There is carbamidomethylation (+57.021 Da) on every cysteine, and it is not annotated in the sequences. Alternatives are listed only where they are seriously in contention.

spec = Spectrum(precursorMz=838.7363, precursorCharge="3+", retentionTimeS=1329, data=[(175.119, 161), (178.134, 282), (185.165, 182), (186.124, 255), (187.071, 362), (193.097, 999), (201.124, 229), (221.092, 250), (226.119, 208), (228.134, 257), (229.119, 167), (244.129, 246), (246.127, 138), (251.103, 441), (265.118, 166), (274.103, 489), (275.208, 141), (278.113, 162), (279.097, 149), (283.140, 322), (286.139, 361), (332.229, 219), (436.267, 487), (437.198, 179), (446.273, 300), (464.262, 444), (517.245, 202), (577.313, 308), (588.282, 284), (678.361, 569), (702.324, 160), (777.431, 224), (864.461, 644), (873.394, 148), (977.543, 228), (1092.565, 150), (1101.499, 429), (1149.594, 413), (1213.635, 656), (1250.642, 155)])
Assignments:
* 186.124 = int. GK
* 201.124 = int. LS
* 226.119 = b2-H2O+
* 229.119 = int. LD
* 244.129 = b2+
* 251.103 = int. DY-CO
* 265.118 = int. YT
* 274.103 = int. TGD
* 275.208 = y2+
* 279.097 = int. DY
* 286.139 = int. GLD
* 332.229 = y3+
* 437.198 = b8++
* 446.273 = y4+
* 517.245 = b4+
* 577.313 = y5+
* 588.282 = b5+
* 678.361 = y6+
* 702.324 = b6+
* 777.431 = y7+
* 864.461 = y8+
* 873.394 = b8+
* 977.543 = y9+
* 1092.565 = y10+
* 1101.499 = b10+
* 1149.594 = y11+
* 1250.642 = y12+
Candidates, best first:
- KDCLANNGLDYTGDLSVTMNGKK, probability 99%
Precursor mass error: -0.8 ppm
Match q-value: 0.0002
Order taken from the database: K1-D2, C3-L4, N7-G8, L9-D10

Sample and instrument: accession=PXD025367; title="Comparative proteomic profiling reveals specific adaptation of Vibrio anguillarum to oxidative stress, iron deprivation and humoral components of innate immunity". Sample conditions: organism: Vibrio anguillarum. The peptides result from digestion with trypsin. Acquisition details: instrument Q Exactive, fragmentation HCD.